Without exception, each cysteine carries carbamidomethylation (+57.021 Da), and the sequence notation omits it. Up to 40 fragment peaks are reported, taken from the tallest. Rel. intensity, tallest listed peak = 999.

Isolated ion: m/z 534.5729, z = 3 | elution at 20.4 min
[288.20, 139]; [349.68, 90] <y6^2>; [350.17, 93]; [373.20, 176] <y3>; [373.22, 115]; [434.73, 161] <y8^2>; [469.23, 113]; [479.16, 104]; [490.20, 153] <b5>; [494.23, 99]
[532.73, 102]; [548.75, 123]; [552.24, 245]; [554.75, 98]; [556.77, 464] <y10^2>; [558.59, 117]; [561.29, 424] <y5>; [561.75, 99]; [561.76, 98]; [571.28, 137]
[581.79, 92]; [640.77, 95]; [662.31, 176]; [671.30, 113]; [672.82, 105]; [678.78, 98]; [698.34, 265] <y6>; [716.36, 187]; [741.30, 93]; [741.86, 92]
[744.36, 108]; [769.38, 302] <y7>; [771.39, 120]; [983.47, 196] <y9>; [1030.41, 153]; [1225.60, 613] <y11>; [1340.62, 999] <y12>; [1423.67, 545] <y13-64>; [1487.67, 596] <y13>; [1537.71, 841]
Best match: GGM[Oxidation]DIEDVAHSTPEK
Confidence in the match: 99%
Mods: oxidation on M3
Calculated monoisotopic mass: 1600.7039 Da
Precursor mass error: -4.4 ppm
Backbone bonds with an ion: 10 of 14
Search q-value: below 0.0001
From protein: Succinate--CoA ligase [ADP-forming] subunit beta (sucC, B8GYZ1)
Taxon: Caulobacter vibrioides
Measured neutral mass: 1600.697 Da
Termini: one end was not made by the enzyme

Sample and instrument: Species sampled: Caulobacter vibrioides NA1000. Sample conditions: strain: NA1000; medium: PYE. Digest: trypsin. Instrument: timsTOF Pro.